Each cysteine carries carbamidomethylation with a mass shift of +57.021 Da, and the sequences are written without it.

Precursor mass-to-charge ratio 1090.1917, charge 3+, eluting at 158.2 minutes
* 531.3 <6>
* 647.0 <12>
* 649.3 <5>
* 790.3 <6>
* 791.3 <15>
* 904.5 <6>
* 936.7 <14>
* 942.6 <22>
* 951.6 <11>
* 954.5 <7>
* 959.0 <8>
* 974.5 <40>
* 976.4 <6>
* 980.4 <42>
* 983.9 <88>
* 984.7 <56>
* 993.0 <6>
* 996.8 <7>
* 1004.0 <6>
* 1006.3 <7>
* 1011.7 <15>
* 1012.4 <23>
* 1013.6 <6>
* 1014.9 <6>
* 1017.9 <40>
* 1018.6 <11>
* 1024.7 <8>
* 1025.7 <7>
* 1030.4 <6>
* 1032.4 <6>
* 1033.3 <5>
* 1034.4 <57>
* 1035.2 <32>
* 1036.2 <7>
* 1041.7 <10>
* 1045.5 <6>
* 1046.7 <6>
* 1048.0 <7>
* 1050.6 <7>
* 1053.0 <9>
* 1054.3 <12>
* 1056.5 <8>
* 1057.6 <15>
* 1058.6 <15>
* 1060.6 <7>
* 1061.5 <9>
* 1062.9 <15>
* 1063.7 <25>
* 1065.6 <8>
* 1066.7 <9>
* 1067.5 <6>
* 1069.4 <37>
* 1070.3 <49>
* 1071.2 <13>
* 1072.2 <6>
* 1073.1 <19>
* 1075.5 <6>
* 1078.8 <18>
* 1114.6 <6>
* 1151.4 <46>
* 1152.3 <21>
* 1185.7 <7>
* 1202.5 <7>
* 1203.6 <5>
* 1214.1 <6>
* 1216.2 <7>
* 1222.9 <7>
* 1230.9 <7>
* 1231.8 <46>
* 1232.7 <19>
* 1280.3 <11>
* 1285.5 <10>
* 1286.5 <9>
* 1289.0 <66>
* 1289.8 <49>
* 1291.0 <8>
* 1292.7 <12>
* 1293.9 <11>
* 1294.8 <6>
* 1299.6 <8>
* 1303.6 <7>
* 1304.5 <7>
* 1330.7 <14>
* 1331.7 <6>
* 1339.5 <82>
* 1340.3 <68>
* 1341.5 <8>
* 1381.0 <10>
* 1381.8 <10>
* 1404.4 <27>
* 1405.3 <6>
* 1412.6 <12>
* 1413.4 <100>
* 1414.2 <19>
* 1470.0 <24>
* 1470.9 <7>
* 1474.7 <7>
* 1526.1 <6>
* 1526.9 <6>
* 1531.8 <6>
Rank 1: FALLM[+15.9949]TN[+0.9840]CYATPSSN[+0.9840]ATDPLKYFIIQDR
ID confidence: moderate, 75%
Lower-ranked matches: something unlisted (very low, 25%)
Observed mass: 3267.553 Da
Matched peaks:
531.3	y4
954.5	y7 +YFI
1292.7	y10 +PLK
647.0	y10^2+
983.9	y17^2+
1034.4	y18^2+ +T
1069.4	y19^2+ +A
1151.4	y20^2+ +Y
1289.0	y22^2+ +N[+0.9840]C
1339.5	y23^2+ +T
1412.6	y24^2+ +M[+15.9949]
1017.9	y26^3+ +LL
1202.5	b10
1303.6	b11 +T
1065.6	y8-17
1285.5	b11-18
791.3	y6 or b7-17
1203.6	b10 isotope
1286.5	b11-18 isotope
1293.9	y10 isotope
1304.5	b11 isotope

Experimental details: The sample was prepared from Homo sapiens. Sample conditions: method: Orbitrap Fusion Lumos, trypsin digest, CID. The proteins had been digested by trypsin. Fragmentation was carried out by CID. Fragment m/z values are accurate only to about 0.5.